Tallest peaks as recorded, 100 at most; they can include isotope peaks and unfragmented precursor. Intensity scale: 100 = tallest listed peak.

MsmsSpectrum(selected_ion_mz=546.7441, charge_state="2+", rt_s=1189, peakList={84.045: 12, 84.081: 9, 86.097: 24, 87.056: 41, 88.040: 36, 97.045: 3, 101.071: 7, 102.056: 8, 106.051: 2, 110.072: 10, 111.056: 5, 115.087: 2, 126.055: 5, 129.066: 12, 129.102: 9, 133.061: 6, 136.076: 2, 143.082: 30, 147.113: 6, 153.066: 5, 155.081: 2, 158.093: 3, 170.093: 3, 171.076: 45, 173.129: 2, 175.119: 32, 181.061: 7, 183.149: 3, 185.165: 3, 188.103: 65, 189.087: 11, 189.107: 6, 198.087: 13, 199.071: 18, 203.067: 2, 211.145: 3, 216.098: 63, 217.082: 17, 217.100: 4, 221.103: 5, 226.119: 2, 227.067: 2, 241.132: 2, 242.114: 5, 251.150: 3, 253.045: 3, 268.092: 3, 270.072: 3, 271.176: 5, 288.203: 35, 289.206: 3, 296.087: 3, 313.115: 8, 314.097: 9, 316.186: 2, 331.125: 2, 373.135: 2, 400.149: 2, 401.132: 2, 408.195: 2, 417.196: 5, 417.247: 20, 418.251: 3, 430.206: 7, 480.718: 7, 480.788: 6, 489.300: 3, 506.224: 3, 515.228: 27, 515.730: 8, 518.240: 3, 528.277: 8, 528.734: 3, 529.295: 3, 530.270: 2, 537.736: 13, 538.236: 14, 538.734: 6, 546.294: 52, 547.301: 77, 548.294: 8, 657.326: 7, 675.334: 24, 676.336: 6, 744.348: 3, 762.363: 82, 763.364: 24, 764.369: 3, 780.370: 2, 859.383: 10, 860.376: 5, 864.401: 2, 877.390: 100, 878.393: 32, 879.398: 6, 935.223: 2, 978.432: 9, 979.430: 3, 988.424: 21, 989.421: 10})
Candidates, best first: {"NTDSEEELR": "99%"}
Modified residues: none; Formula: C42H69N13O21; Precursor mass error: +0.5 ppm; Measured neutral mass: 1091.474 Da
What each peak is: 877.390 y7, 762.363 y6, 188.103 a2, 216.098 b2, 87.056 a1, 88.040 imm D, 288.203 y2, 878.393 y7 iso1, 175.119 y1, 86.097 imm L/I, 763.364 y6 iso1, 675.334 y5, 417.247 y3, 199.071 b2-17, 217.082 int(TD), 538.236 prec-17^2, 198.087 b2-18, 537.736 prec-18^2, 84.045 imm E-18, 189.087 int(TD-28), 859.383 y7-18, 314.097 b3-17, 978.432 y8, 313.115 b3-18, 528.277 y4-18, 102.056 imm E, 480.718 y8-18^2, 657.326 y5-18, 538.734 prec-17^2 iso1, 676.336 y5 iso1, 879.398 y7 iso2, 189.107 a2 iso1, 271.176 y2-17, 217.100 b2 iso1, 764.369 y6 iso2, 744.348 y6-18, 158.093 y1-17, 418.251 y3 iso1, 289.206 y2 iso1, 979.430 y8 iso1, 203.067 int(DS), 401.132 b4-17, 400.149 b4-18, 331.125 b3

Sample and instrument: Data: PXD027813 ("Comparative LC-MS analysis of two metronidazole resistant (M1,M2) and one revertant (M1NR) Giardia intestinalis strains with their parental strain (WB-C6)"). Origin (species): Giardia lamblia ATCC 50803. Experimental condition: material: trophozoite cells; medium: TYI-S-33; strain: WB-C6; genotype: parental, metronidazole sensitive. Proteolysis was carried out with trypsin. Spectra were acquired by HCD fragmentation; the instrument was Q Exactive Plus.